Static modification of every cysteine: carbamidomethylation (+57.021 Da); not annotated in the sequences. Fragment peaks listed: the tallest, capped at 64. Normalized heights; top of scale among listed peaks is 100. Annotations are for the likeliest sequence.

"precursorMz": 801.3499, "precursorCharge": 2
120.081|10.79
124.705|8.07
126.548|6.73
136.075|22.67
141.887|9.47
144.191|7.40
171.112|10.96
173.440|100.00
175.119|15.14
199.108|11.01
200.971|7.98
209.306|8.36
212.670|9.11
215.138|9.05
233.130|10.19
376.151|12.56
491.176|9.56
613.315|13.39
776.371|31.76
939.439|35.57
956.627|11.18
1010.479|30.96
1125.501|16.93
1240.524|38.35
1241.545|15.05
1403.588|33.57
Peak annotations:
- 120.081: imm F
- 136.075: imm Y
- 171.112: a2
- 175.119: y1
- 199.108: b2
- 376.151: internal PYD
- 491.176: internal PYDD
- 613.315: y5
- 776.371: y6
- 939.439: y7
- 1010.479: y8
- 1125.501: y9
- 1240.524: y10
- 1403.588: y11
Assignment: TPYDDAYYFYGAR (prob. 99%)
Modifications: none
Elemental formula: C76H96N16O23
Theoretical neutral mass: 1600.6834 Da
Error: +1.1 ppm
Intensity explained: 59%
Measured neutral mass: 1600.685 Da

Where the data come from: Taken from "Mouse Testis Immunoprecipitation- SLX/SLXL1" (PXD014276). In terms of species, the sample is from Mus musculus. Conditions of this sample: material: testis lysate; treatment: SLX/SLXL1 antibody immunoprecipitation. Cleaved with trypsin. The technique used to fragment the peptides was HCD.